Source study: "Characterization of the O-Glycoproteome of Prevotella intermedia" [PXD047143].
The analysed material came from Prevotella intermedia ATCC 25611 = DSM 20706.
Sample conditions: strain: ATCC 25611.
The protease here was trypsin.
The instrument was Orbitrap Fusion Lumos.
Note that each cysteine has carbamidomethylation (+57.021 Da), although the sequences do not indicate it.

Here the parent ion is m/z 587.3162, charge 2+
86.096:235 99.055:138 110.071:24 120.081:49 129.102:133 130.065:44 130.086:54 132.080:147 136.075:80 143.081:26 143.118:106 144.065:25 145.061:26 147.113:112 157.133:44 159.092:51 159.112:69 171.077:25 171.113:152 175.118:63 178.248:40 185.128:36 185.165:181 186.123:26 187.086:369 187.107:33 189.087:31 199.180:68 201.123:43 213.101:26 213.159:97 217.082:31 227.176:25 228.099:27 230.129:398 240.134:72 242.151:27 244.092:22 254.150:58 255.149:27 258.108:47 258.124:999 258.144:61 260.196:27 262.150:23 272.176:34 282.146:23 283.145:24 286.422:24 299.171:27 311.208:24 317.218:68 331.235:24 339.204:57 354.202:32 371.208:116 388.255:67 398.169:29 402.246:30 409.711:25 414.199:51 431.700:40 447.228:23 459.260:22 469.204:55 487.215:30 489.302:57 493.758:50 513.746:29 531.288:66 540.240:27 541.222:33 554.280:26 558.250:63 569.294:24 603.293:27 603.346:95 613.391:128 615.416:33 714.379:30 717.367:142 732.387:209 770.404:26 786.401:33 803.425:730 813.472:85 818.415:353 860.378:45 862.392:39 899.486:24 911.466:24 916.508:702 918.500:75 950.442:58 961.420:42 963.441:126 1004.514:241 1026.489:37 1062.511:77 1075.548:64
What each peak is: 147.113 (y1 +K); 317.218 (y3 +AV); 388.255 (y4 +A); 489.302 (y5 +T); 603.346 (y6 +N); 732.387 (y7 +E); 803.425 (y8 +A); 916.508 (y9 +L); 258.124 (b2 +AW); 371.208 (b3 +L); 129.102 (y1-H2O); 130.086 (y1-NH3); 714.379 (y7-H2O); 786.401 (y8-NH3); 899.486 (y9-NH3); 230.129 (a2); 143.081 (int AA); 157.133 (int LA-CO); 185.128 (int LA); 242.151 (int AAV); 244.092 (int EN); 86.096 (immonium L/I); 159.092 (immonium W)
Top candidate: AWLAENTAAVK [0.99]
Modified residues: none
Chemical formula: C53H84N14O16
Monoisotopic mass: 1172.6190 Da
Precursor error: -1.0 ppm
Share of listed intensity explained: 47%
Bond coverage: 8 of 10
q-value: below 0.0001
Neutral mass: 1172.618 Da
Order not shown by the fragments: A1-W2, A9-V10
Another precursor seems to contribute: VASVTWEQVR, 2+, precursor 587.81. Ions: 171.113 (b2); 175.118 (y1); 258.144 (b3); 402.246 (y3); 531.288 (y4); 717.367 (y5); 818.415 (y6); 1004.514 (y8); 1075.548 (y9)